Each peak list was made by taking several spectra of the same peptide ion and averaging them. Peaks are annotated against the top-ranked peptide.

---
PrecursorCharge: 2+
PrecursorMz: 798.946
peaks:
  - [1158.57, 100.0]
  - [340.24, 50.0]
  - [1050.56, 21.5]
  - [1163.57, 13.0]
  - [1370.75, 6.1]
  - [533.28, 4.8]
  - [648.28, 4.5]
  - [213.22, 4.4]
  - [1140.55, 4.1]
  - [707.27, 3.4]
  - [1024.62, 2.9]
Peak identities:
| m/z | ion |
|---|---|
| 533.28 | y5 |
| 648.28 | y6 |
| 1158.57 | y11 |
| 1370.75 | y13 |
| 340.24 | b3 |
| 1140.55 | y11-H2O |
Hits:
1. IILVPGQVEDDASIK	good, 90%
Matched intensity: 79%
Bond coverage: 5 of 14
Order not fixed by the main ion series: P5-E9, D11-K15

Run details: The analysed material came from Escherichia coli. Ion dissociation was performed by HCD. Fragments were measured at unit resolution, so match them within 0.5 m/z.